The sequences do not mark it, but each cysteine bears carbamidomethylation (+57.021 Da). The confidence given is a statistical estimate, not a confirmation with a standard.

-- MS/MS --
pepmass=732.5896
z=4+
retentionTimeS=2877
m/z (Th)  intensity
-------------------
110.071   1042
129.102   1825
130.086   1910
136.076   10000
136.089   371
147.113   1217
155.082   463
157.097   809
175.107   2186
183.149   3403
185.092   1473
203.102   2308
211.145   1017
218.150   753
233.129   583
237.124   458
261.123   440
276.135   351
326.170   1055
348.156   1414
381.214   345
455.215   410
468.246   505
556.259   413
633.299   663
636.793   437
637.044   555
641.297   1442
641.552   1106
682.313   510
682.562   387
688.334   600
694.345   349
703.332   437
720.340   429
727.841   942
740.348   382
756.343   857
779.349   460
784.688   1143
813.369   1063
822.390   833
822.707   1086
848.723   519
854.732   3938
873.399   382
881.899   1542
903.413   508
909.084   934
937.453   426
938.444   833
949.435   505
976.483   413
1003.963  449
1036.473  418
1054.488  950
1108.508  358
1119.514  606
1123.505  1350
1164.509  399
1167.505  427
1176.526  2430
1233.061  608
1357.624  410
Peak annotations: 147.113 -> y1 +K | 218.150 -> y2 +A | 381.214 -> y3 +Y | 468.246 -> y4 +S | 688.334 -> y6 +GY | 949.435 -> y8 +NF | 1036.473 -> y9 +S | 1123.505 -> y10 +S | 1357.624 -> y12 +PH | 727.841 -> y13²⁺ +P | 756.343 -> y14²⁺ +G | 813.369 -> y15²⁺ +N | 881.899 -> y16²⁺ +H | 938.444 -> y17²⁺ +I | 1003.963 -> y18²⁺ +M | 1054.488 -> y19²⁺ +T | 703.332 -> y19³⁺ | 1176.526 -> y21²⁺ +DE | 784.688 -> y21³⁺ | 1233.061 -> y22²⁺ +I | 822.390 -> y22³⁺ | 854.732 -> y23³⁺ +P | 641.297 -> y23⁴⁺ | 909.084 -> y24³⁺ +Y | 203.102 -> b2 +TT | 129.102 -> y1-H2O | 130.086 -> y1-NH3 | 873.399 -> y16-NH3²⁺ | 1167.505 -> y21-H2O²⁺ | 185.092 -> b2-H2O | 348.156 -> b3-H2O | 903.413 -> b8-H2O | 175.107 -> a2 | 155.082 -> internal-GP | 183.149 -> internal-PI-CO | 211.145 -> internal-PI | 233.129 -> internal-YP-CO | 261.123 -> internal-YP | 326.170 -> internal-PID | 455.215 -> internal-PIDE | 556.259 -> internal-PIDET | 110.071 -> imm(H) | 136.076 -> imm(Y) | 641.552 -> y23⁴⁺ iso1
Candidate: TTYPIDETMIHNGPPHSSNFGYSYAK
Estimated probability: 0.99
PTMs: none
Molecular formula: C131H187N33O42S
Monoisotopic mass: 2926.3232 Da
Share of listed intensity explained: 85%

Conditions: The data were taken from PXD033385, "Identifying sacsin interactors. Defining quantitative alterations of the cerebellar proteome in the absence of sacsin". Species listed for the study: Homo sapiens and Mus musculus. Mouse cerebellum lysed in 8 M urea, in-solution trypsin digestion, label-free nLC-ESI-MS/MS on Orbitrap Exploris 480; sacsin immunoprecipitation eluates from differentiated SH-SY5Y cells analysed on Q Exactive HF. Recorded for this sample: strain: C57BL/6; material: cerebellum; genotype: Sacs knockout; extract: whole tissue lysate (8 M urea); method: Orbitrap Exploris 480. Peptides were generated by digestion with trypsin. Acquired with HCD fragmentation.